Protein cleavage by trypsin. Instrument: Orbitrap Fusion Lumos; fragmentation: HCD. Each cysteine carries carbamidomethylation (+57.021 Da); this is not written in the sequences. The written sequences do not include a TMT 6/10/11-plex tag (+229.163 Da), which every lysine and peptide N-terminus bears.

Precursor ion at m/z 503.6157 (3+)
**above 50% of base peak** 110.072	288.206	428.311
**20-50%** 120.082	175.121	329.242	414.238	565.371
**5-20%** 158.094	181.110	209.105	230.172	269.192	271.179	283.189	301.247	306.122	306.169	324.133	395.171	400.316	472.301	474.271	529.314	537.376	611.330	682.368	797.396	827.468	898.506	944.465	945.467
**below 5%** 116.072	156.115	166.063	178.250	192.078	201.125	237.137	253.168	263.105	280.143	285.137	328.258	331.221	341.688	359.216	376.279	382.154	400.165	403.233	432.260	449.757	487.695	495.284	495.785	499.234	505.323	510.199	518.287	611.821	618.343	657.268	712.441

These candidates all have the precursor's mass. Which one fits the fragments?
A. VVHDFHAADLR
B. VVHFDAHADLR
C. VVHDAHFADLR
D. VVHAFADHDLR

B, namely VVHFDAHADLR.

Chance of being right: 99%
Assignments:
110.072,H immonium
120.082,F immonium
158.094,y1-NH3
175.121,y1
181.110,int. AH-CO
209.105,int. AH
230.172,cleaved tag
237.137,int. VH
263.105,int. FD
271.179,y2-NH3
280.143,int. AHA
283.189,b3++
285.137,int. HF
288.206,y2
301.247,a1
306.169,y5++
324.133,int. DAH
329.242,b1
341.688,y6++
395.171,int. DAHA
400.165,int. HFD
400.316,a2
403.233,y3
414.238,b5++
428.311,b2
449.757,b6++
474.271,y4
499.234,int. VHFD
518.287,b7++
537.376,a3
565.371,b3
611.330,y5
682.368,y6
712.441,b4
797.396,y7
827.468,b5
898.506,b6
944.465,y8